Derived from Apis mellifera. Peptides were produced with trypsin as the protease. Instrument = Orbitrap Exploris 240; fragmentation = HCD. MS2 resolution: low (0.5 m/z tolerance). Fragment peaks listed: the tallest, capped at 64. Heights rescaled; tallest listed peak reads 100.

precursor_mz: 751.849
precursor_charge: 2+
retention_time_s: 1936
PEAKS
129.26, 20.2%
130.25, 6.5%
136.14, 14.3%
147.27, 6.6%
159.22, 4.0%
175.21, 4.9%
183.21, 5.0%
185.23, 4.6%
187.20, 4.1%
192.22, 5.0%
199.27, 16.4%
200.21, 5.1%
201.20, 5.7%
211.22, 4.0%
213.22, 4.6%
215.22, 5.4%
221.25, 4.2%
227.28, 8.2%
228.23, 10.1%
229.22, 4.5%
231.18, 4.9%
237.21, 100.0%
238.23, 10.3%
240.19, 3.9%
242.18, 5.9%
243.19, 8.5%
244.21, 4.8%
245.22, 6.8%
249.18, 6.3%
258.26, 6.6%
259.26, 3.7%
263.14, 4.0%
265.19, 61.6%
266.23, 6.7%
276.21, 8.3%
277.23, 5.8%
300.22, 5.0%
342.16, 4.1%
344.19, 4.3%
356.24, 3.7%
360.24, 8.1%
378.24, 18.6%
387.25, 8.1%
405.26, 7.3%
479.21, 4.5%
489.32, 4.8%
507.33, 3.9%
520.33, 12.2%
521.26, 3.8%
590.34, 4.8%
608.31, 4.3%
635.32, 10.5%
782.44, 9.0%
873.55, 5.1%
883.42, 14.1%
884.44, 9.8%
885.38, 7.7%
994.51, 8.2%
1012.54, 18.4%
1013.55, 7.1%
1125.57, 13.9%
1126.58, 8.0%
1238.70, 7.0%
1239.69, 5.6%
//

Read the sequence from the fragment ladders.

Precursor record: m/z 751.849 | charge 2+ | neutral mass 1501.683 Da.

y ladder as read from the C-terminus, with water plus a proton (19.018) as the base:
y1 147.27: +128.25 = K/Q
y2 276.21: +128.94 = E
y3 405.26: +129.05 = E
y4 520.33: +115.07 = D
y5 635.32: +114.99 = D
y6 782.44: +147.12 = F
y7 883.42: +100.98 = T
y8 1012.54: +129.12 = E
y9 1125.57: +113.03 = L/I
y10 1238.70: +113.13 = L/I
What remains between the final y ion and the whole peptide (MH+)? 263.99 = maybe T + Y; order not shown

b series from the N-terminal end, starting value H+ (1.007):
b2 265.19: +264.18 = maybe T + Y; order not shown
b3 378.24: +113.05 = L/I

Together the steps give [264.18]LLETFDDEE(K/Q), with each open stretch written as its mass. Read L as L or I.

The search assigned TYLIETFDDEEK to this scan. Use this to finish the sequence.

- TY: calculated 264.111, observed 264.18
Calculated mass 1501.682 Da; observed 1501.683 Da.

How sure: confident, 99%
Annotated peaks: 237.21 [a2], 265.19 [b2], 129.26 [y1-H2O], 378.24 [b3], 1012.54 [y8], 136.14 [immonium Y], 883.42 [y7], 1125.57 [y9], 520.33 [y4], 635.32 [y5], 884.44 [y7 isotope], 782.44 [y6], 276.21 [y2], 994.51 [y8-H2O], 387.25 [y3-H2O], 360.24 [b3-H2O], 1126.58 [y9 isotope], 405.26 [y3], 1013.55 [y8 isotope], 1238.70 [y10], 147.27 [y1], 258.26 [y2-H2O], 1239.69 [y10 isotope], 521.26 [y4 isotope]